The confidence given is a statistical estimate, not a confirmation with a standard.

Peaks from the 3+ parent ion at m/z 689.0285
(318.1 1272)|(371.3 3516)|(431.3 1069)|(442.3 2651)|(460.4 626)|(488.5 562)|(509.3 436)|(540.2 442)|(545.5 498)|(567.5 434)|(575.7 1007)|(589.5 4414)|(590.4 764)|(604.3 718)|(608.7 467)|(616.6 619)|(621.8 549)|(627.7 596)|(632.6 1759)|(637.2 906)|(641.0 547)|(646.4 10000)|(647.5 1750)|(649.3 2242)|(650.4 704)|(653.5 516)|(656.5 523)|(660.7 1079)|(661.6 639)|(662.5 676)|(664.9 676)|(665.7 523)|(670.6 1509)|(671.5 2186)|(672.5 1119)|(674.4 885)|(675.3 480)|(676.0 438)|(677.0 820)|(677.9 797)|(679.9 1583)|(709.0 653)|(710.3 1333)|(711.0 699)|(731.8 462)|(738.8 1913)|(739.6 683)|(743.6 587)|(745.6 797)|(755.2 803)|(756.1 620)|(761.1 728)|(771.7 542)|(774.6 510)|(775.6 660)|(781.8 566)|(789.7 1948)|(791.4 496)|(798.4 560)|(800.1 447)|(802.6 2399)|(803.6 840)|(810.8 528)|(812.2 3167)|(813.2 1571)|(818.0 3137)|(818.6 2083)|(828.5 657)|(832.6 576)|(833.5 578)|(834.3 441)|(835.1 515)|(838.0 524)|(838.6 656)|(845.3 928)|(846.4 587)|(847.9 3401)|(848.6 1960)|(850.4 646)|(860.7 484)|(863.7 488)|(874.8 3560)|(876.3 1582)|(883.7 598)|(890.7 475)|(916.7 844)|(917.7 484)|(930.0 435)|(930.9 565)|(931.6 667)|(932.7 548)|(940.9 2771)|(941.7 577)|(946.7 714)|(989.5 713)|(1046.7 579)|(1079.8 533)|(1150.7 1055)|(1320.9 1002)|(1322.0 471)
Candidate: unidentified
Neutral mass: 2064.064 Da

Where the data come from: The sample derives from Bacillus subtilis subsp. subtilis str. 168. Conditions of this sample: strain: 168 trp+; material: cells (intracellular proteins); extract: Arg-C digest; method: LTQ Orbitrap Elite, CID. Fragmentation = CID. MS2 resolution: low (0.5 m/z tolerance).